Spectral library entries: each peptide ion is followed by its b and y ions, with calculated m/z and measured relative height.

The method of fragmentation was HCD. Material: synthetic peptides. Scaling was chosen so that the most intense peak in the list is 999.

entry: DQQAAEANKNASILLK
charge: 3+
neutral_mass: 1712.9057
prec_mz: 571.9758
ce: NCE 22
mz_values: [147.113,244.093,260.197,372.151,443.188,500.811,514.226,535.747,536.330,571.265,573.397,600.851,636.370,644.434,671.888,735.917,758.477]
intensity_values: [20,310,10,100,50,30,20,10,50,20,40,80,280,20,599,999,30]
ann: ["y1","b2","y2","b3","b4","y9(2+)","b5","b10(2+)","y10(2+)","b11(2+)","y5","y11(2+)","y12(2+)","y6","y13(2+)","y14(2+)","y7"]

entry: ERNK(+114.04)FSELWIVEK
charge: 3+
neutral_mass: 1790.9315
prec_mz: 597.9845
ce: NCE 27
mz_values: [147.113,276.155,286.151,321.670,337.697,375.224,394.239,395.204,400.194,438.720,488.308,503.241,559.783,642.332,652.823,674.387,709.365,787.471,789.400,876.432,916.514,1003.546,1005.475,1118.559,1150.614]
intensity_values: [210,150,70,100,80,300,100,150,50,140,370,100,250,210,190,999,140,609,190,70,390,729,240,140,100]
ann: ["y1","y2","b2","b4(2+)","y5(2+)","y3","y6(2+)","b5(2+)","b3","b6(2+)","y4","b7(2+)","b8(2+)","b4","b9(2+)","y5","b10(2+)","y6","b5","b6","y7","y8","b7","b8","y9"]

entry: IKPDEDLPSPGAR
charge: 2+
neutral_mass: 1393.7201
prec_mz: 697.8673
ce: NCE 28
mz_values: [175.119,242.186,400.230,454.266,487.262,577.278,584.315,641.325,697.399,811.420,812.426,941.469,1056.496,1153.548]
intensity_values: [10,250,40,20,20,859,390,220,170,30,70,80,60,999]
ann: ["y1","b2","y4","b4","y5","y11(2+)","y6","y12(2+)","y7","b7","y8","y9","y10","y11"]

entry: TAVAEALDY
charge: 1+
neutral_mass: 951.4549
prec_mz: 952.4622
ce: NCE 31
mz_values: [173.092,182.081,272.160,297.108,343.198,410.192,472.240,481.229,543.277,656.361,771.388]
intensity_values: [759,170,999,320,649,80,609,30,659,100,40]
ann: ["b2","y1","b3","y2","b4","y3","b5","y4","b6","b7","b8"]

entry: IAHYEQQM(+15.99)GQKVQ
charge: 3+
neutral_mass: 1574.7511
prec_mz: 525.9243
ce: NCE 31
mz_values: [147.076,185.128,246.145,322.187,353.681,371.680,374.240,435.709,485.251,502.298,509.227,559.320,614.293,706.355,715.348,742.352,870.410]
intensity_values: [569,80,130,390,160,320,330,340,200,120,110,999,300,500,230,470,260]
ann: ["y1","b2","y2","b3","y6(2+)","b6(2+)","y3","b7(2+)","b4","y4","b8(2+)","y5","b5","y6","b12(2+)","b6","b7"]

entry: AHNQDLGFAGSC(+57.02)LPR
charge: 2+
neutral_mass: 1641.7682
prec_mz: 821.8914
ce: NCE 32
mz_values: [175.119,209.103,272.172,323.146,451.205,566.232,679.316,689.340,760.377,786.373,883.406,907.445,964.467,1077.551,1192.578,1320.636,1434.679]
intensity_values: [90,999,160,180,60,200,60,260,250,150,80,120,609,300,330,210,529]
ann: ["y1","b2","y2","b3","b4","b5","b6","y6","y7","y14(2+)","b8","y8","y9","y10","y11","y12","y13"]

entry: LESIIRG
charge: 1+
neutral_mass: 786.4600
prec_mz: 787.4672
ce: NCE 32
mz_values: [243.134,330.166,345.224,458.309,545.341,674.383]
intensity_values: [210,539,80,100,889,999]
ann: ["b2","b3","y3","y4","y5","y6"]

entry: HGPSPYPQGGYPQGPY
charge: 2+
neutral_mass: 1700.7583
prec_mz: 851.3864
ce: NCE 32
mz_values: [182.081,279.134,292.140,336.155,379.172,464.214,476.225,489.725,561.267,571.257,619.783,639.289,683.812,712.323,724.330,736.341,864.400,921.421,966.432,978.443,1141.506,1226.548,1238.559,1366.617,1423.639]
intensity_values: [60,999,50,609,20,60,120,50,589,30,20,30,40,50,50,260,140,70,90,160,739,30,120,320,280]
ann: ["y1","y2","b3","y3","b4","y4","b5","b10(2+)","y5","b11(2+)","b12(2+)","b6","b13(2+)","b14(2+)","y6","b7","b8","b9","y9","b10","b11","y11","b12","b13","b14"]

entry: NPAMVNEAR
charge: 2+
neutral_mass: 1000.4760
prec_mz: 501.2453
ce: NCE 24
mz_values: [175.119,212.103,246.156,283.140,360.179,375.199,395.697,414.181,444.224,489.242,513.249,588.310,719.350,756.334,790.388,887.440]
intensity_values: [58,480,173,346,38,77,38,154,999,692,58,788,960,38,500,38]
ann: ["y1","b2","y2","b3","y6(2+)","y3","y7(2+)","b4","y8(2+)","y4","b5","y5","y6","b7","y7","y8"]

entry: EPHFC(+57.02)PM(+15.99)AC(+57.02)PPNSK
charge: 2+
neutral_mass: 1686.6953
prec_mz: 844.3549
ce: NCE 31
mz_values: [147.113,227.103,234.145,348.188,364.162,445.241,511.230,542.293,671.261,702.324,731.307,773.361,779.834,1017.449,1146.417,1177.480,1324.548]
intensity_values: [40,10,110,40,150,160,70,999,90,130,500,60,140,290,80,170,100]
ann: ["y1","b2","y2","y3","b3","y4","b4","y5","b5","y6","y12(2+)","y7","y13(2+)","y9","b9","y10","y11"]

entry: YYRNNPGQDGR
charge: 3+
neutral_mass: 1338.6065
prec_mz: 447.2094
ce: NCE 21
mz_values: [232.140,238.117,299.143,315.154,327.134,347.167,356.164,372.175,404.690,433.201,475.226,483.235,497.230,507.247,532.247,554.744,588.779,597.278,629.300,711.321,865.395]
intensity_values: [170,30,100,999,20,310,150,20,60,220,490,30,70,260,380,30,280,70,290,559,40]
ann: ["y2","y4(2+)","b4(2+)","y6(2+)","b2","y3","b5(2+)","y7(2+)","b6(2+)","b7(2+)","y4","b3","b8(2+)","y9(2+)","y5","b9(2+)","y10(2+)","b4","y6","b5","b7"]